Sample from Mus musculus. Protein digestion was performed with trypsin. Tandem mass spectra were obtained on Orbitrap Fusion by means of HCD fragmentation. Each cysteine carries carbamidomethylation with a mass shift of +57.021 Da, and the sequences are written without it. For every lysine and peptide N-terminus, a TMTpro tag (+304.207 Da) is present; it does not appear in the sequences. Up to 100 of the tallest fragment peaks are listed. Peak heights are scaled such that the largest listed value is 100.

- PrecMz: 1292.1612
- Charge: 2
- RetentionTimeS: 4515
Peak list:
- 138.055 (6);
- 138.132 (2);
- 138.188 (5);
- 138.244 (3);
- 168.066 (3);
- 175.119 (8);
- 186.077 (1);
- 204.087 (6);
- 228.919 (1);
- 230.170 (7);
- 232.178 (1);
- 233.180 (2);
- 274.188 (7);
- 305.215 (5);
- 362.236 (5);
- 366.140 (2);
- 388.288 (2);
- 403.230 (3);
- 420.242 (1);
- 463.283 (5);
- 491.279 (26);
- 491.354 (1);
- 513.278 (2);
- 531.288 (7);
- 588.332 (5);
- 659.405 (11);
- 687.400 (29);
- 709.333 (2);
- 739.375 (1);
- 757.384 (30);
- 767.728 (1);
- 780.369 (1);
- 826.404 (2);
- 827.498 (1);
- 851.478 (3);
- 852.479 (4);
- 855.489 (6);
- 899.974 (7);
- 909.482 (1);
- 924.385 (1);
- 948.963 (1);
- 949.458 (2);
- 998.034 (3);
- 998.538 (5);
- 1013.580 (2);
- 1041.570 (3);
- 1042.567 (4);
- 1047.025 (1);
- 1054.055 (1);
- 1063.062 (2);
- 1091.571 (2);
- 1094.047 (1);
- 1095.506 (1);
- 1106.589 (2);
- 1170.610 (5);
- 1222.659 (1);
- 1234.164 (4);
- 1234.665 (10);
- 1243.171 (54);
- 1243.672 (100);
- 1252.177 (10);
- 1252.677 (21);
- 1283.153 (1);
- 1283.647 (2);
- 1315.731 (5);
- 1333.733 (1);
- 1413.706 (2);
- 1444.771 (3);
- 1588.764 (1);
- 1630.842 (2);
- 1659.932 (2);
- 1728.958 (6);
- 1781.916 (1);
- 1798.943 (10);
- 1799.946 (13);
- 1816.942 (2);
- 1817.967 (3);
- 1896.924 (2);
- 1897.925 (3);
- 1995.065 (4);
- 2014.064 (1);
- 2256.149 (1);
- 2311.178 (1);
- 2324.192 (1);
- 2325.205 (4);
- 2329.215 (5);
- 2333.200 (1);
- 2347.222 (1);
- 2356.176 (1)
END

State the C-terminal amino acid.
Arginine, written R.

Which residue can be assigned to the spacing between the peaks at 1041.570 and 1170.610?
That is a gap of 129.040, so it matches glutamate (E) (residue mass 129.043).

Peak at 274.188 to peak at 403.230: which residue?
Subtraction gives 129.042, which matches the residue mass of glutamate (E) (129.043).

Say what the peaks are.
175.119 -> y1; 274.188 -> y2; 403.230 -> y3; 531.288 -> y4; 757.384 -> y6; 924.385 -> y7; 1413.706 -> y9; 1896.924 -> y13; 948.963 -> y13^2; 1047.025 -> y15^2; 362.236 -> b1; 491.279 -> b2; 588.332 -> b3; 687.400 -> b4; 855.489 -> b6; 1041.570 -> b7; 1170.610 -> b8; 1659.932 -> b10; 513.278 -> y4-H2O; 739.375 -> y6-H2O; 826.404 -> y7-H3PO4; 1315.731 -> y9-H3PO4; 1444.771 -> y10-H3PO4; 1630.842 -> y11-H3PO4; 1798.943 -> y13-H3PO4; 899.974 -> y13-H3PO4^2; 1995.065 -> y15-H3PO4; 998.034 -> y15-H3PO4^2; 1728.958 -> b11-H3PO4; 1106.589 -> b15-H3PO4^2; 463.283 -> a2; 659.405 -> a4; 827.498 -> a6; 1013.580 -> a7; 1243.171 -> parent-H3PO4^2; 1283.153 -> parent-H2O^2; 1283.647 -> parent-NH3^2; 305.215 -> tag ion; 949.458 -> y13^2 M+1; 998.538 -> y15-H3PO4^2 M+1; 1243.672 -> parent-H3PO4^2 M+1; 1799.946 -> y13-H3PO4 M+1; 1897.925 -> y13 M+1

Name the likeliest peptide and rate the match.
GEPVPAWEGKS(ph)PEQEVR 99%

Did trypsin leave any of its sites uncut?
The chain stayed uncut after K10, which makes 1.

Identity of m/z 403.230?
The identity of the m/z 403.230 peak is y3: the last 3 residues (EVR), charge 1+.

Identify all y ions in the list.
y1, y2, y3, y4, y6, y7, y9, y13 and y15.

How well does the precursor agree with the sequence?
The m/z calculates to 1292.1586, so the error is +2.0 ppm.